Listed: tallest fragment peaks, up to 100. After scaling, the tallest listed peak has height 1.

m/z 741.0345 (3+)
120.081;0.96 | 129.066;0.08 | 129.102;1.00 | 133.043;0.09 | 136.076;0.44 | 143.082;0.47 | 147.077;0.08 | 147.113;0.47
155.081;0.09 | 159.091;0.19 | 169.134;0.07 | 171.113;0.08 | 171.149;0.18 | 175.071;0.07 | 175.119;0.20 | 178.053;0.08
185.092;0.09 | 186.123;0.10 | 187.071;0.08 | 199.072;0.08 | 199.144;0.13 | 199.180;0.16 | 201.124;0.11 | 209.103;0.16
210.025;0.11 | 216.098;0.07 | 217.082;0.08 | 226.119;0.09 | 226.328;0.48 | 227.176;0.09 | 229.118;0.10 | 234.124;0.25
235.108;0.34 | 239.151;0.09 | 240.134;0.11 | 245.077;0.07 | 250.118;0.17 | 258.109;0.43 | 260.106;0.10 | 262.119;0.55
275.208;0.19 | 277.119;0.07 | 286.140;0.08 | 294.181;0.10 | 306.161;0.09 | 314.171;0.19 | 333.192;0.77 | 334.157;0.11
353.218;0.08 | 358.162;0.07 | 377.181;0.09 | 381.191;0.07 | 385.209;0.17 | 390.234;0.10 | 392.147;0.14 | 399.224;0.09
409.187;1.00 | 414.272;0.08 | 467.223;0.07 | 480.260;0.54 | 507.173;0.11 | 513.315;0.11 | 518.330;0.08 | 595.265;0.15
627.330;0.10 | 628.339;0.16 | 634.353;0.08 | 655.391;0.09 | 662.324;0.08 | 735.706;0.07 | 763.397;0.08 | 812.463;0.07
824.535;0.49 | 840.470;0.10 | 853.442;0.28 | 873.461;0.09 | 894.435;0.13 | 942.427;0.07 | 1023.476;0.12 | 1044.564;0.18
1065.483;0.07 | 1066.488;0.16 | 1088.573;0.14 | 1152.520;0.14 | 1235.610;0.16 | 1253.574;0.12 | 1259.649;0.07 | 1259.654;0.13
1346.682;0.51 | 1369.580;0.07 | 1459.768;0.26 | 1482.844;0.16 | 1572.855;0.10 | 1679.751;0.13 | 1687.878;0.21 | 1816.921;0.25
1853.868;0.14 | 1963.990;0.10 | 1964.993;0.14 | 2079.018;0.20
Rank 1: AADFEDLLSSQGFNAHKDKK
Match confidence: firm
Competing matches: none in contention
Modifications: none | Calculated mass: 2220.0811 Da | Intensity explained: 34% | Backbone bonds with an ion: 15 of 19 | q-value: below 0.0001 | From protein: Auxilin (Dnajc6, A0A8I6AMT9) | Location: 834-853 | Organism: Rattus norvegicus | Stretches of unproven order: S10-Q11, G12-F13, N14-A15
Labelled peaks: 120.081 imm F, 129.102 y(1)-H2O, 143.082 b(2), 147.113 y(1), 258.109 b(3), 275.208 y(2), 358.162 internal-EDL, 381.191 internal-HKD, 390.234 y(3), 392.147 internal-DFE, 507.173 internal-DFED, 518.330 y(4), 655.391 y(5), 840.470 y(7), 1044.564 y(9), 1259.649 y(11), 1346.682 y(12), 1459.768 y(13), 1572.855 y(14), 1687.878 y(15), 1816.921 y(16), 1963.990 y(17), 1964.993 y(17) iso1, 2079.018 y(18)

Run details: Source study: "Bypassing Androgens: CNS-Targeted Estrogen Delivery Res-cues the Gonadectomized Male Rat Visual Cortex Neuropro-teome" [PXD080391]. Origin (species): Rattus norvegicus. Experimental condition: strain: Brown Norway; material: visual cortex. Digestion enzyme: trypsin. The mass spectrometer was Orbitrap Exploris 480.